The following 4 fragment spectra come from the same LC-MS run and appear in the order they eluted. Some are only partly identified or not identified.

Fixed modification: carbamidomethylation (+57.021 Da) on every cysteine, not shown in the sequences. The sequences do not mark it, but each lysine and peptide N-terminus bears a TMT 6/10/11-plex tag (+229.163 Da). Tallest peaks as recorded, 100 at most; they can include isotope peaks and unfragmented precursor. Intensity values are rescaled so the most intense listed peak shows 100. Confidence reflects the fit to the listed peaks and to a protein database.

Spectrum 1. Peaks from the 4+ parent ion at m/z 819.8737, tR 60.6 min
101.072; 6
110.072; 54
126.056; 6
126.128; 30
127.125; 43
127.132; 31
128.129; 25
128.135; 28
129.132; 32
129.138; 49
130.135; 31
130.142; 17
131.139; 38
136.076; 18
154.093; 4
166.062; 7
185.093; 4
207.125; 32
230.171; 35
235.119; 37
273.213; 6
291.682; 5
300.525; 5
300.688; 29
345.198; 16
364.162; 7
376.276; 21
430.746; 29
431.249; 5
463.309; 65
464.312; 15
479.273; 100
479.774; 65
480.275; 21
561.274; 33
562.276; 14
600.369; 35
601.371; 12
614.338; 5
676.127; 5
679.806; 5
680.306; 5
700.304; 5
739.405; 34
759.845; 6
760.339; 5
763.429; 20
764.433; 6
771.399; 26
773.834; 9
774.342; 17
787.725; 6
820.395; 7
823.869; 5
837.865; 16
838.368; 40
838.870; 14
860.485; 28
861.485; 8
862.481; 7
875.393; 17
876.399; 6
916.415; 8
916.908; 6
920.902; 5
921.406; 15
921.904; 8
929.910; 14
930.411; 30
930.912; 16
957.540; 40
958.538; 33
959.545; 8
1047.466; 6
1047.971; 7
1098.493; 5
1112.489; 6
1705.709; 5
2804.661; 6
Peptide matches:
  DTDSTGS[Phospho]PDRDGMQPSPHEPPYHSK 0.60
  DTDS[Phospho]TGSPDRDGMQPSPHEPPYHSK 0.25
  DTDST[Phospho]GSPDRDGMQPSPHEPPYHSK 0.10
Annotated peaks for the first candidate: Imm-Q = 101.072, Imm-H = 110.072, reporter = 126.128, reporter = 127.125, reporter = 127.132, reporter = 128.129, reporter = 128.135, reporter = 129.132, reporter = 129.138, reporter = 130.135, reporter = 130.142, reporter = 131.139, Imm-Y = 136.076, int PS = 185.093, int PH-CO = 207.125, cleaved tag = 230.171, int PH = 235.119, y3-H2O^2 = 291.682, y3^2 = 300.688, b1 = 345.198, int PHE = 364.162, y1 = 376.276, y5^2 = 430.746, y5^2 iso1 = 431.249, y2 = 463.309, y2 iso1 = 464.312, y6^2 = 479.273, y6^2 iso1 = 479.774, y6^2 iso2 = 480.275, b3 = 561.274, b3 iso1 = 562.276, y3 = 600.369, y3 iso1 = 601.371, b11-H3PO4^2 = 679.806, b11-H3PO4^2 iso1 = 680.306, y4 = 763.429, y4 iso1 = 764.433, b13-H3PO4^2 = 773.834, b14-H3PO4^2 = 837.865, y5 = 860.485, y5 iso1 = 861.485, b7-H3PO4 = 875.393, b7-H3PO4 iso1 = 876.399, b16-H3PO4^2 = 929.910, b16-H3PO4^2 iso1 = 930.411, b16-H3PO4^2 iso2 = 930.912, y6 = 957.540, y6 iso1 = 958.538, y6 iso2 = 959.545

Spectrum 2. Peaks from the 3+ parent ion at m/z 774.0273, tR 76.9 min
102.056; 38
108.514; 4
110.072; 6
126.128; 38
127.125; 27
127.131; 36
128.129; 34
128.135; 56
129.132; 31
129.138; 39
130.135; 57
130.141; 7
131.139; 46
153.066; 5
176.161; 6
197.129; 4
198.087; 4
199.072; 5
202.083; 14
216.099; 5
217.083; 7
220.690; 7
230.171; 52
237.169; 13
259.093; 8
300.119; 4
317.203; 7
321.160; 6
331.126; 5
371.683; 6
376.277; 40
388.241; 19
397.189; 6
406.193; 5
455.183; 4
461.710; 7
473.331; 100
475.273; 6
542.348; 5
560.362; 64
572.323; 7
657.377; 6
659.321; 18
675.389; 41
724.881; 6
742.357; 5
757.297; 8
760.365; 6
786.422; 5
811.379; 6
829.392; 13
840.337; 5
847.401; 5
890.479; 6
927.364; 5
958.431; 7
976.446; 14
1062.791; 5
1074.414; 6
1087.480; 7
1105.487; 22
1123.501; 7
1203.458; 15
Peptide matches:
  SASS[Phospho]DTSEELNSQDSPK 0.90
  SAS[Phospho]SDTSEELNSQDSPK 0.05
Annotated peaks for the first candidate: Imm-E = 102.056, reporter = 126.128, reporter = 127.125, reporter = 127.131, reporter = 128.129, reporter = 128.135, reporter = 129.132, reporter = 129.138, reporter = 130.135, reporter = 130.141, reporter = 131.139, int SQ-H2O = 198.087, int DT-H2O = 199.072, int NS = 202.083, int SQ = 216.099, int DT = 217.083, cleaved tag = 230.171, y2^2 = 237.169, int EE = 259.093, int DSP = 300.119, b1 = 317.203, int SQD = 331.126, y1 = 376.277, b2 = 388.241, y2 = 473.331, b3 = 475.273, y3-H2O = 542.348, y3 = 560.362, y4-H2O = 657.377, b5-H3PO4 = 659.321, y4 = 675.389, b5 = 757.297, b6-H3PO4 = 760.365, y5-NH3 = 786.422, b6-H2O = 840.337, b7-H3PO4 = 847.401, y6 = 890.479, b7-H2O = 927.364, b8-H3PO4 = 976.446, b8 = 1074.414, b9-H3PO4 = 1105.487, b9 = 1203.458

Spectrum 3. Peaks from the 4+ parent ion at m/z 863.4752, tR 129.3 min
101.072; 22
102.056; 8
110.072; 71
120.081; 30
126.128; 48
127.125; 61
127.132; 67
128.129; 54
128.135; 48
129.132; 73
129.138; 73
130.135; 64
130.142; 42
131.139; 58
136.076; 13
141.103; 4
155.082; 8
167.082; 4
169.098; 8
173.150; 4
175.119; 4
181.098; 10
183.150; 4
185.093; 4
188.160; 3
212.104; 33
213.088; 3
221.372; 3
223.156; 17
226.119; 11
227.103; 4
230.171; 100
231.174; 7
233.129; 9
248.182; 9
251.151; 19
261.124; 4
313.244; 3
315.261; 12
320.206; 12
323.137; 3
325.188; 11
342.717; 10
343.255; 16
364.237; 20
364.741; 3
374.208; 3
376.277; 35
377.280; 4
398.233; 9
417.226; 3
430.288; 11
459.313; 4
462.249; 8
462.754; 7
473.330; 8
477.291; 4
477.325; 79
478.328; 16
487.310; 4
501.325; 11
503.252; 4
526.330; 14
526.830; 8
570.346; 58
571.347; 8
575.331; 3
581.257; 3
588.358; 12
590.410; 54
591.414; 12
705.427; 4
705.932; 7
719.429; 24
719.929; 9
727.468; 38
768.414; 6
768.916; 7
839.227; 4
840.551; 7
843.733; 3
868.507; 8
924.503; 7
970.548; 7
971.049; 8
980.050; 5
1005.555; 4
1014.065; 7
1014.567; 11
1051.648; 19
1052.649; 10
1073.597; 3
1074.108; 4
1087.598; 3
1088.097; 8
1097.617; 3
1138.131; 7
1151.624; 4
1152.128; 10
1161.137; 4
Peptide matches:
  LSAS[Phospho]PQEVGKPYLESFQPNLHITK 0.99
Annotated peaks: Imm-Q = 101.072, Imm-E = 102.056, Imm-H = 110.072, Imm-F = 120.081, reporter = 126.128, reporter = 127.125, reporter = 127.132, reporter = 128.129, reporter = 128.135, reporter = 129.132, reporter = 129.138, reporter = 130.135, reporter = 130.142, reporter = 131.139, Imm-Y = 136.076, int PN = 212.104, int LH-CO = 223.156, int PQ = 226.119, cleaved tag = 230.171, cleaved tag iso1 = 231.174, int PY-CO = 233.129, int LH = 251.151, int PY = 261.124, a1 = 315.261, int PNL = 325.188, b1 = 343.255, y4^2 = 364.237, y4^2 iso1 = 364.741, int PYL = 374.208, y1 = 376.277, y1 iso1 = 377.280, b2 = 430.288, y2-H2O = 459.313, int PNLH = 462.249, a3 = 473.330, y2 = 477.325, y2 iso1 = 478.328, b3 = 501.325, int PYLE = 503.252, y7^2 = 526.330, y7^2 iso1 = 526.830, b4-H3PO4 = 570.346, b4-H3PO4 iso1 = 571.347, int PNLHI = 575.331, y3 = 590.410, y3 iso1 = 591.414, b10-H3PO4^2 = 719.429, b10-H3PO4^2 iso1 = 719.929, y4 = 727.468, b10^2 = 768.414, b10^2 iso1 = 768.916, y5 = 840.551, int PQEVGK = 868.507, b7-H3PO4 = 924.503, b14-H3PO4^2 = 970.548, b14-H3PO4^2 iso1 = 971.049, b15-H3PO4^2 = 1014.065, b15-H3PO4^2 iso1 = 1014.567, y7 = 1051.648, y7 iso1 = 1052.649, b16-H3PO4^2 = 1087.598, b16-H3PO4^2 iso1 = 1088.097, b17-H3PO4^2 = 1151.624, b17-H3PO4^2 iso1 = 1152.128

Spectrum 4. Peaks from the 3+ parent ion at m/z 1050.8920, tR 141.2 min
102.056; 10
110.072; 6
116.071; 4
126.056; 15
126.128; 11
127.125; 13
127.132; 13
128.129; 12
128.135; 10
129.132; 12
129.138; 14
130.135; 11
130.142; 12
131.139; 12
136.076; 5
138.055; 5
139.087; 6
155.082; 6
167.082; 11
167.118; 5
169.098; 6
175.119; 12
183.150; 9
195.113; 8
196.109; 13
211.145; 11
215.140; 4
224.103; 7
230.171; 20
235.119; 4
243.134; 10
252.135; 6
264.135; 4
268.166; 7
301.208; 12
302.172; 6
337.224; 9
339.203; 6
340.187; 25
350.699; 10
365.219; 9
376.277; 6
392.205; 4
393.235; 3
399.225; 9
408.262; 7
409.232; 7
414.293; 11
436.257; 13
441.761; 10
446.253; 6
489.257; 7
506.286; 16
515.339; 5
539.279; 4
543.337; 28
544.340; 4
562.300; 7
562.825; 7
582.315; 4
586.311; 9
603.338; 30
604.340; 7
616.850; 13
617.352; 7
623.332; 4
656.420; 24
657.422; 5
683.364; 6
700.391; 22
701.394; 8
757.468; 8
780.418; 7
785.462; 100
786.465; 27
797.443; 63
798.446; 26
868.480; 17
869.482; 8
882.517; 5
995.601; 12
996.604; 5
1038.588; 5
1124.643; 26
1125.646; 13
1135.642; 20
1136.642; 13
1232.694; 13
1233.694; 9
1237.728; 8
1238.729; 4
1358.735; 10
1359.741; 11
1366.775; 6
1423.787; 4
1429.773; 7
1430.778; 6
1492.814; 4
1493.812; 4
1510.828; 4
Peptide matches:
  ALELEPLELEGSLAGS[Phospho]PPGLAPPPPPHR 0.99
Annotated peaks: Imm-E = 102.056, Imm-H = 110.072, reporter = 126.128, reporter = 127.125, reporter = 127.132, reporter = 128.129, reporter = 128.135, reporter = 129.132, reporter = 129.138, reporter = 130.135, reporter = 130.142, reporter = 131.139, int PG = 155.082, int PP-CO = 167.118, int AP = 169.098, y1 = 175.119, int PL-CO = 183.150, int PP = 195.113, int PL = 211.145, int LE-CO = 215.140, cleaved tag = 230.171, int PH = 235.119, int LE = 243.134, int PPG = 252.135, int PGL = 268.166, b1 = 301.208, y5^2 = 302.172, int PGLA = 339.203, int LEP = 340.187, y6^2 = 350.699, int PPGL = 365.219, y3-NH3 = 392.205, y7^2 = 399.225, y3 = 409.232, b2 = 414.293, int PPGLA = 436.257, y4-NH3 = 489.257, y4 = 506.286, a3 = 515.339, b3 = 543.337, b3 iso1 = 544.340, int PLELE = 582.315, y5-NH3 = 586.311, y5 = 603.338, y5 iso1 = 604.340, y12^2 = 616.850, y12^2 iso1 = 617.352, int PPPPPH = 623.332, b4 = 656.420, b4 iso1 = 657.422, y6-NH3 = 683.364, y6 = 700.391, y6 iso1 = 701.394, a5 = 757.468, y7-NH3 = 780.418, b5 = 785.462, b5 iso1 = 786.465, y7 = 797.443, y7 iso1 = 798.446, y8 = 868.480, y8 iso1 = 869.482, b6 = 882.517, b7 = 995.601, b7 iso1 = 996.604, y10 = 1038.588, b8 = 1124.643, b8 iso1 = 1125.646, y11 = 1135.642, y11 iso1 = 1136.642, y12 = 1232.694, y12 iso1 = 1233.694, b9 = 1237.728, b9 iso1 = 1238.729, y14-H3PO4 = 1358.735, y14-H3PO4 iso1 = 1359.741, b10 = 1366.775, b11 = 1423.787, y15-H3PO4 = 1429.773, y15-H3PO4 iso1 = 1430.778, b12-H2O = 1492.814, b12-H2O iso1 = 1493.812, b12 = 1510.828

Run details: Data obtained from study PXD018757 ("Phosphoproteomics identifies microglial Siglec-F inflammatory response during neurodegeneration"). The biological source of the sample is Mus musculus. Protease: trypsin. The peptide ions were fragmented by HCD.